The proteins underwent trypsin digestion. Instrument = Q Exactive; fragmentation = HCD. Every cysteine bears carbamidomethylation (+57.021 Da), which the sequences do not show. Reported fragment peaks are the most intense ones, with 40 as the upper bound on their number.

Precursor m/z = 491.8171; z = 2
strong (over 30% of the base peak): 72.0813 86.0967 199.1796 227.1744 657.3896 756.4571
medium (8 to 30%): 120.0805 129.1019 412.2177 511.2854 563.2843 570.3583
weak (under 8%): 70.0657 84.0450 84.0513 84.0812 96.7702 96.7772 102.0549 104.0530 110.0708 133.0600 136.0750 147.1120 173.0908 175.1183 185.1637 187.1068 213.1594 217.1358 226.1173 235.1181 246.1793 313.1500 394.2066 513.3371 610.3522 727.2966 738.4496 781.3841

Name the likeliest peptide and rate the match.
LIVSGPAVVK 99%

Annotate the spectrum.
70.0657 imm. P, 72.0813 imm. V, 84.0812 imm. K-NH3, 86.0967 imm. L/I, 129.1019 y1-H2O+, 147.1120 y1+, 185.1637 IV-CO internal, 187.1068 VS internal, 199.1796 a2+, 213.1594 IV internal, 226.1173 GPA internal, 227.1744 b2+, 246.1793 y2+, 313.1500 SGPA internal, 513.3371 y5+, 570.3583 y6+, 657.3896 y7+, 738.4496 y8-H2O+, 756.4571 y8+

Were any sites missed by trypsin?
The peptide contains none.

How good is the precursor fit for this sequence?
We calculate m/z 491.8184, so the error is -2.7 ppm.